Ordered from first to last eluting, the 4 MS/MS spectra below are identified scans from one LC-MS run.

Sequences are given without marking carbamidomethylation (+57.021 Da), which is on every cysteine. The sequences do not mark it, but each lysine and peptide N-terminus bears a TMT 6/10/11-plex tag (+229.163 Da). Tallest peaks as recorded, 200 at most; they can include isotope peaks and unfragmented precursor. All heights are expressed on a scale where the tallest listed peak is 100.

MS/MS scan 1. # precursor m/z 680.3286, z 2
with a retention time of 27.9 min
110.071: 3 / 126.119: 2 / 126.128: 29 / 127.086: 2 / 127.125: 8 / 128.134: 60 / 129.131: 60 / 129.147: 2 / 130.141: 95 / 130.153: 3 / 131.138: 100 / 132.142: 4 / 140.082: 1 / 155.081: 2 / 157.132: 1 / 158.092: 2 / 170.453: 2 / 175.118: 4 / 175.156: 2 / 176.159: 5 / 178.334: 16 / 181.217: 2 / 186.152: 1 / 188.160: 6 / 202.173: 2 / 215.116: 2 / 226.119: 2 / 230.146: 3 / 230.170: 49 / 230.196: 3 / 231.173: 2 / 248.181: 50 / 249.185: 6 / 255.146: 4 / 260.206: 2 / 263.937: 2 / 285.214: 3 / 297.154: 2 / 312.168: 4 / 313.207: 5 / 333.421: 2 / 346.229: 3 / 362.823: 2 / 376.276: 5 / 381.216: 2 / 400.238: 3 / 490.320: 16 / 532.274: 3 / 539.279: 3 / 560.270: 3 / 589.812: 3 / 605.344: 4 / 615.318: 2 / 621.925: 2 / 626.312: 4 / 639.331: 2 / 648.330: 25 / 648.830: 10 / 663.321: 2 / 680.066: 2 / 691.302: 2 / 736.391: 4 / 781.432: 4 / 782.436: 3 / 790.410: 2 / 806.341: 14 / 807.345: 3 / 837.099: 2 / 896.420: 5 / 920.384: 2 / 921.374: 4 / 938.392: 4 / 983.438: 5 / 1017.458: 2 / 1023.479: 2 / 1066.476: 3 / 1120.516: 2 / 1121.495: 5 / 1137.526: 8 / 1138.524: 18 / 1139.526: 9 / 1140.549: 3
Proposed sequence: M(ox)SCMDNK (prob. 0.90)
Annotation:
y1: 376.276
y2: 490.320
y3: 605.344
y4: 736.391
y5: 896.420
y6: 983.438
b2-CH4SO: 400.238
b3-CH4SO: 560.270
b5-CH4SO: 806.341
b6-CH4SO: 920.384
precursor-CH4SO++: 648.330
tag ion: 230.170
tag reporter: 126.119
tag reporter: 126.128
tag reporter: 127.125
tag reporter: 128.134
tag reporter: 129.131
tag reporter: 130.141
tag reporter: 131.138
tag reporter isotope: 132.142
tag ion isotope: 231.173
precursor-CH4SO++ isotope: 648.830
b5-CH4SO isotope: 807.345

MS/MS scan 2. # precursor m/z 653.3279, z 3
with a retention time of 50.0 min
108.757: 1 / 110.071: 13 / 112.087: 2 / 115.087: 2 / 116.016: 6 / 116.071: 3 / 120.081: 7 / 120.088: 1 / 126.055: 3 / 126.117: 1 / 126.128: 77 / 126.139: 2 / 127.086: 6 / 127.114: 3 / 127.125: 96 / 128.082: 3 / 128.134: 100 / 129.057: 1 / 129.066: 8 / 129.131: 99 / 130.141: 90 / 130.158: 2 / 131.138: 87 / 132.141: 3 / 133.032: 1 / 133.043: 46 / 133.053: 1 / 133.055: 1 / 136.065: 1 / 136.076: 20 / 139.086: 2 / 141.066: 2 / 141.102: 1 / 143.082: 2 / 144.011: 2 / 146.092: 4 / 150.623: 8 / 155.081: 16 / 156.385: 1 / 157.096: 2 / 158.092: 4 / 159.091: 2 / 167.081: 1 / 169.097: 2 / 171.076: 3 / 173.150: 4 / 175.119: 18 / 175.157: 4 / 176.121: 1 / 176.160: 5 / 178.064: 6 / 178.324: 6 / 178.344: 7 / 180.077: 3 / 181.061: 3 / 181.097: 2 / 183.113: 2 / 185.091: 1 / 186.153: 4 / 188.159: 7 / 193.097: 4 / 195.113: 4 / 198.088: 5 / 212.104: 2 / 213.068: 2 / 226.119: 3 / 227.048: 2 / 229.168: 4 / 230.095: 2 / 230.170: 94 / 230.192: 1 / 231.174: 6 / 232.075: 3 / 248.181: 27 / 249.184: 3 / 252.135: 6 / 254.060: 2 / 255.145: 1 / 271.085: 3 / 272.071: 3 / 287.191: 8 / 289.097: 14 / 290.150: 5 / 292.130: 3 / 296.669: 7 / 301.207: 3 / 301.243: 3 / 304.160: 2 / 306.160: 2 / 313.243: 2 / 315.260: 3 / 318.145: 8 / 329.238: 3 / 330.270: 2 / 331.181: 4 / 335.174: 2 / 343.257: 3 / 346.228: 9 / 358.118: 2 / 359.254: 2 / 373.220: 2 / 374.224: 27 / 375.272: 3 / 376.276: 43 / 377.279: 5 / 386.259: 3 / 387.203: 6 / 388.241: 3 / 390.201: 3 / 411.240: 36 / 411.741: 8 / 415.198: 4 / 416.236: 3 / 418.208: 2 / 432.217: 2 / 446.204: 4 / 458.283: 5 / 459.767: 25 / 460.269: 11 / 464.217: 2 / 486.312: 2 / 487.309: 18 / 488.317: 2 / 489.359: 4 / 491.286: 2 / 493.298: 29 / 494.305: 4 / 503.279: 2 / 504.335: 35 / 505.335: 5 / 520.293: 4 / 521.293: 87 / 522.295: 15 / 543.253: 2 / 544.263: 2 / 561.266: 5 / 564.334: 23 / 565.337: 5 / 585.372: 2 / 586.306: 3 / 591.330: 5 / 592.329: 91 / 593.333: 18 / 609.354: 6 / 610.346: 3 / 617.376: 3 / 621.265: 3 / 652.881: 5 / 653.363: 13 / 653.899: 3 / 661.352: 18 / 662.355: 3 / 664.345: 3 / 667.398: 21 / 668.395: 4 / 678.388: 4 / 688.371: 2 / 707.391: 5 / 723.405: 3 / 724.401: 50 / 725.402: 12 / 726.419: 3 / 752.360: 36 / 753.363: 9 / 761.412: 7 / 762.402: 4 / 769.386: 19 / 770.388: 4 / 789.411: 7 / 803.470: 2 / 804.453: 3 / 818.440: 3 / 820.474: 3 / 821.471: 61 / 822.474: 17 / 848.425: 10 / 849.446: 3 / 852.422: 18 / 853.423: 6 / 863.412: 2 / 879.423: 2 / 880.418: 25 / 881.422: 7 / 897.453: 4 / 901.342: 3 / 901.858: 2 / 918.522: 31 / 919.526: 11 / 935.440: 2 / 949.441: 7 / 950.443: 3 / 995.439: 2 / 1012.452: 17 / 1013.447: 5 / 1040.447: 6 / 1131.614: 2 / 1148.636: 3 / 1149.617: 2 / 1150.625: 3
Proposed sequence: GSFACQCPPGYQK (prob. 0.99)
Annotation:
y1: 376.276
y2: 504.335
y3: 667.398
y5: 821.471
y5++: 411.240
y6: 918.522
y6++: 459.767
b1: 287.191
b2: 374.224
b3: 521.293
b4: 592.329
b5: 752.360
b6: 880.418
b7: 1040.447
y2-NH3: 487.309
y4-NH3: 707.391
y5-NH3: 804.453
b3-H2O: 503.279
a2: 346.228
a3: 493.298
a4: 564.334
a6: 852.422
a7: 1012.452
int(PG-CO): 127.086
int(PG): 155.081
int(PP): 195.113
int(AC): 232.075
int(PPG): 252.135
int(CQ): 289.097
int(YQ): 292.130
int(PGY): 318.145
int(PPGY): 415.198
int(PGYQ): 446.204
int(PPGYQ): 543.253
F immonium: 120.081
C(cam) immonium: 133.043
Y immonium: 136.076
tag ion: 230.170
tag reporter: 126.117
tag reporter: 126.128
tag reporter: 127.125
tag reporter: 128.134
tag reporter: 129.131
tag reporter: 130.141
tag reporter: 131.138
tag reporter isotope: 132.141
tag ion isotope: 231.174
y1 isotope: 377.279
y5++ isotope: 411.741
y6++ isotope: 460.269
a3 isotope: 494.305
y2 isotope: 505.335
b3 isotope: 522.295
a4 isotope: 565.337
b4 isotope: 593.333
y3 isotope: 668.395
b5 isotope: 753.363
y5 isotope: 822.474
a6 isotope: 853.423
b6 isotope: 881.422
y6 isotope: 919.526
a7 isotope: 1013.447

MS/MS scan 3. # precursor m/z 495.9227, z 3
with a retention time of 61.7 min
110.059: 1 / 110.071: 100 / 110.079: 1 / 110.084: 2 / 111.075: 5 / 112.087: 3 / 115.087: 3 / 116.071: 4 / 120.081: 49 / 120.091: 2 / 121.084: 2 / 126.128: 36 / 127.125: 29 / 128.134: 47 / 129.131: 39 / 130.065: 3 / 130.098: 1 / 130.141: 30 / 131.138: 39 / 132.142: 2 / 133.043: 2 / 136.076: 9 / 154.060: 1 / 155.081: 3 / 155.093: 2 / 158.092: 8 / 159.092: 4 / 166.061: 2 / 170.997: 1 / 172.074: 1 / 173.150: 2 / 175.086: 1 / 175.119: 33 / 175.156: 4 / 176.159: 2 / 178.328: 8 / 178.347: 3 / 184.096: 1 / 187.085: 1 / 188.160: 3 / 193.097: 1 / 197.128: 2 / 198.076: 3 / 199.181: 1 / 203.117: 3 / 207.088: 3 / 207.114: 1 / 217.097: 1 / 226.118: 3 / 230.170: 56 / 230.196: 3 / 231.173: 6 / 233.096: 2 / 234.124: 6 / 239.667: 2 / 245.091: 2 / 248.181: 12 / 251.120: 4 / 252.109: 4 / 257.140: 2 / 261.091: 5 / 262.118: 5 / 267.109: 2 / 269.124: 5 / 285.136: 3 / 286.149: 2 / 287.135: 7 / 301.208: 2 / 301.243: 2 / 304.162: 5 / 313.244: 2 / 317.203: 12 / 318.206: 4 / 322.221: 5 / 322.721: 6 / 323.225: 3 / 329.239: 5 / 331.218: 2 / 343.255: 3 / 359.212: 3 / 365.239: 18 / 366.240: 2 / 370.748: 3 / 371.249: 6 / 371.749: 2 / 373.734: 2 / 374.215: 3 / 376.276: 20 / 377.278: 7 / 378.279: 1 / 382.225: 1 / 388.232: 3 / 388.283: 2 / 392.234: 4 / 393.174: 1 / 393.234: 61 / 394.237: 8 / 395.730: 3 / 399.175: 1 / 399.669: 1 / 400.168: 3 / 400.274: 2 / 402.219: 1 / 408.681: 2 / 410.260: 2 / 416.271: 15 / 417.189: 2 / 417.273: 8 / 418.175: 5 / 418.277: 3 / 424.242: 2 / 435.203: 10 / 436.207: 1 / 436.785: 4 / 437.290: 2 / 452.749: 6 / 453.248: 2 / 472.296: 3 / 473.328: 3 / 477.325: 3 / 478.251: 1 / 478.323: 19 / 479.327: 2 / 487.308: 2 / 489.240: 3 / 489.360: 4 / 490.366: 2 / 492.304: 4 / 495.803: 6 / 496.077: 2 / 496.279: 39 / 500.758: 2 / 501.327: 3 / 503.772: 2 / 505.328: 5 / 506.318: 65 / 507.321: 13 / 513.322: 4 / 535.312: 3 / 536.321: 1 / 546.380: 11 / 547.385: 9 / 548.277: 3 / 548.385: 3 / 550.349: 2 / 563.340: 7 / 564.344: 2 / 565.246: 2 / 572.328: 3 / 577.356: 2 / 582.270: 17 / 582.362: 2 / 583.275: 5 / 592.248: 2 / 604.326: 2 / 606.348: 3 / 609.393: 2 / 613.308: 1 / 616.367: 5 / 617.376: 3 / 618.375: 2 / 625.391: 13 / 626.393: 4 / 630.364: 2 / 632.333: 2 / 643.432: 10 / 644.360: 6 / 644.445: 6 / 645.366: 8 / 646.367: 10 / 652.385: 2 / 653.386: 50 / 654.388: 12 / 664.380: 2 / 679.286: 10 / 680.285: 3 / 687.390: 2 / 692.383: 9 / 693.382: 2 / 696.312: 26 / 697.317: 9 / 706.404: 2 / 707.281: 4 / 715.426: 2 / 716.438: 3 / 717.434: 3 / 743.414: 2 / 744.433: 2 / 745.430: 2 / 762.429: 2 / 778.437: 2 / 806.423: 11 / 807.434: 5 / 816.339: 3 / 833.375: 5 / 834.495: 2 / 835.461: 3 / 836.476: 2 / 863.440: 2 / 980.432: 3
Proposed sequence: YIFHNFMER (prob. 0.99)
Annotation:
y1: 175.119
y2: 304.162
y3: 435.203
y4: 582.270
y5: 696.312
y6: 833.375
y6++: 417.189
y7: 980.432
b1: 393.234
b2: 506.318
b3: 653.386
b4++: 395.730
b5++: 452.749
y1-NH3: 158.092
y2-H2O: 286.149
y2-NH3: 287.135
y3-NH3: 418.175
y4-NH3: 565.246
y5-NH3: 679.286
y6-NH3: 816.339
y6-NH3++: 408.681
a1: 365.239
a2: 478.323
a3: 625.391
int(ME-CO): 233.096
int(NF-CO): 234.124
int(HN): 252.109
int(FH-CO): 257.140
int(ME): 261.091
int(NF): 262.118
int(FH): 285.136
int(FHN): 399.175
H immonium: 110.071
R-NH3 immonium: 112.087
F immonium: 120.081
Y immonium: 136.076
tag ion: 230.170
tag reporter: 126.128
tag reporter: 127.125
tag reporter: 128.134
tag reporter: 129.131
tag reporter: 130.141
tag reporter: 131.138
H immonium isotope: 111.075
F immonium isotope: 121.084
tag reporter isotope: 132.142
tag ion isotope: 231.173
a1 isotope: 366.240
b1 isotope: 394.237
y3 isotope: 436.207
b5++ isotope: 453.248
a2 isotope: 479.327
b2 isotope: 507.321
y4 isotope: 583.275
a3 isotope: 626.393
b3 isotope: 654.388
y5-NH3 isotope: 680.285
y5 isotope: 697.317

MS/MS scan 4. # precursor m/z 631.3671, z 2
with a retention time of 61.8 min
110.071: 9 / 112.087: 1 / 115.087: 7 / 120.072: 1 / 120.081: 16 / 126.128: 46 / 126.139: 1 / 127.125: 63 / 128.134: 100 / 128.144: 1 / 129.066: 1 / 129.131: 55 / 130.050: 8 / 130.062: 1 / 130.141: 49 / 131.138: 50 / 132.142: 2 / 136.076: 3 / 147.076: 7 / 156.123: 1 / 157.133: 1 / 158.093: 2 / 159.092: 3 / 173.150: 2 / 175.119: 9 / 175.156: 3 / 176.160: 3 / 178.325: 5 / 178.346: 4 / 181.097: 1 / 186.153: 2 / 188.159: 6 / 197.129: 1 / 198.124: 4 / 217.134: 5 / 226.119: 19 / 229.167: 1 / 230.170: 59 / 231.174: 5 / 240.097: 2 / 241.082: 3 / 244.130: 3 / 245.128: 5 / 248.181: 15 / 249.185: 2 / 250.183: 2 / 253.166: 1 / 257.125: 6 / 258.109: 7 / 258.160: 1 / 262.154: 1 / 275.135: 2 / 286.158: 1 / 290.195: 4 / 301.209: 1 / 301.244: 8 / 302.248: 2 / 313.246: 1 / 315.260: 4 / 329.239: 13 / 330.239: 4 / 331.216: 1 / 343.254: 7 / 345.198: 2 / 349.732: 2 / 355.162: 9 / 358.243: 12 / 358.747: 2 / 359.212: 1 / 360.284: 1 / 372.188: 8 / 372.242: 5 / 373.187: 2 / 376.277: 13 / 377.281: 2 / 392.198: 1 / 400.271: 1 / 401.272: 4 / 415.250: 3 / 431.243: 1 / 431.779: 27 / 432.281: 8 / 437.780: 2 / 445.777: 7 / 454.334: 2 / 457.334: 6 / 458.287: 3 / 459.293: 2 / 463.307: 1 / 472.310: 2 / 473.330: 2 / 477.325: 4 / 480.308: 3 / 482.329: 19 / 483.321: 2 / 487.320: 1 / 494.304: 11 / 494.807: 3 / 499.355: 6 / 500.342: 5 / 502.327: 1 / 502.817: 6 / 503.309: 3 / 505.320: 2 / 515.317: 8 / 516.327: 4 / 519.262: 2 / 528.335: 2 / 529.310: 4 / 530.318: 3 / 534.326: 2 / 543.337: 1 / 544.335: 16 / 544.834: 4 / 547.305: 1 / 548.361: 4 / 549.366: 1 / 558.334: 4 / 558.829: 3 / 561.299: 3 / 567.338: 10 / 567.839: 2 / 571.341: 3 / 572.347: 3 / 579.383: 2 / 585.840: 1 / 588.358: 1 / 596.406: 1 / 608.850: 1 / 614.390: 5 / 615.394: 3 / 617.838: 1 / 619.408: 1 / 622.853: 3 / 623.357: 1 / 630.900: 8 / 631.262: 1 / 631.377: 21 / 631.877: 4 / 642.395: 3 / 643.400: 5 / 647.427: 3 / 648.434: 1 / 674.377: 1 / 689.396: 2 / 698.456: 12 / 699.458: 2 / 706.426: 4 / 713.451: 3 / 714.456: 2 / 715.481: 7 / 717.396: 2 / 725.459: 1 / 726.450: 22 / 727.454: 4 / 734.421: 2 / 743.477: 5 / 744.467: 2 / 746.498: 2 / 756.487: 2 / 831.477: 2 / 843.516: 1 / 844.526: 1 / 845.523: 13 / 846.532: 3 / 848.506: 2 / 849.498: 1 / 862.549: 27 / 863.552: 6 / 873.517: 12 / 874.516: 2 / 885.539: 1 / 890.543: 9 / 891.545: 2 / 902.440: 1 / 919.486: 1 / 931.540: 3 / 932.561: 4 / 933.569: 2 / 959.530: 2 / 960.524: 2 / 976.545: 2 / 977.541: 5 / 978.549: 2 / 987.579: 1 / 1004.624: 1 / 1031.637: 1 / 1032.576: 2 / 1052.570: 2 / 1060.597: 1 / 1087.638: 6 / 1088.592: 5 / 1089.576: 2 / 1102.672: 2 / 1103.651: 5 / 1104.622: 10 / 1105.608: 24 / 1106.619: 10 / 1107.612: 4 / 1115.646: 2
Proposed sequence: IRPFFPQQ (prob. 0.99)
Annotation:
y1: 147.076
y2: 275.135
y3: 372.188
y4: 519.262
y7: 919.486
b1: 343.254
b2: 499.355
b3: 596.406
b4: 743.477
b4++: 372.242
b5: 890.543
b5++: 445.777
b6++: 494.304
b7: 1115.646
b7++: 558.334
y1-H2O: 129.066
y2-H2O: 257.125
y2-NH3: 258.109
y3-NH3: 355.162
b2-NH3: 482.329
b3-NH3: 579.383
b4-H2O: 725.459
b4-NH3: 726.450
b5-NH3: 873.517
a1: 315.260
a4: 715.481
a5: 862.549
precursor-NH3++: 622.853
int(FPQ): 373.187
int(PFF): 392.198
R-NH3 immonium: 112.087
F immonium: 120.081
tag ion: 230.170
tag reporter: 126.128
tag reporter: 127.125
tag reporter: 128.134
tag reporter: 129.131
tag reporter: 130.141
tag reporter: 131.138
tag reporter isotope: 132.142
tag ion isotope: 231.174
b6++ isotope: 494.807
precursor-NH3++ isotope: 623.357
b4-NH3 isotope: 727.454
a5 isotope: 863.552
b5-NH3 isotope: 874.516
b5 isotope: 891.545

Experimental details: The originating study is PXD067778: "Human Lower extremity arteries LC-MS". Sample: Homo sapiens. The study screens proteins in lower extremity arteries from patients with type 2 diabetes and from non-diabetic controls to find therapeutic targets for diabetic vascular complications. Three diabetic and three control artery samples, obtained at amputation, were labelled with a 6-plex TMT and measured together in repeated injections. The sample: material: lower extremity artery. The protease used was trypsin. Spectra from TripleTOF 5600, fragmentation method HCD.